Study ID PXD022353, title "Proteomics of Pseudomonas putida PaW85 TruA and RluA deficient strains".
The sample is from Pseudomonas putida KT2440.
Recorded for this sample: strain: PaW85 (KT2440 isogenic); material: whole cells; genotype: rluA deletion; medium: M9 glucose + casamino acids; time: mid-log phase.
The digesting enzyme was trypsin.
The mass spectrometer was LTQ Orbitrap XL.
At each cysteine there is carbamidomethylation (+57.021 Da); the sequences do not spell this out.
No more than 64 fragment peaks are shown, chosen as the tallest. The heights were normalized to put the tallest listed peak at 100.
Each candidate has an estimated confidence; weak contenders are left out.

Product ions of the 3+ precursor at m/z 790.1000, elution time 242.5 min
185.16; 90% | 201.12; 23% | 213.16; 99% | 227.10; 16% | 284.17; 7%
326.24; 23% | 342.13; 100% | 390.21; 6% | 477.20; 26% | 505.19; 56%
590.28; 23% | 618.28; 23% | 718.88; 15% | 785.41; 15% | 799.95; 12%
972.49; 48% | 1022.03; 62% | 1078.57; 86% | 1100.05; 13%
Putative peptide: VLLVDDDVRNIFALTSALEHK
Reliability: fairly confident
PTMs: none
Elemental formula: C106H174N28O33
Theoretical neutral mass: 2367.2798 Da
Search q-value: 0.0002
Organism: Pseudomonas putida
Neutral mass: 2367.278 Da
Identified fragments: a2 185.16; b2 213.16; y2 284.17; b3 326.24; y7 785.41; y14^2+ 799.95; y17^2+ 972.49; y18^2+ 1022.03; y19^2+ 1078.57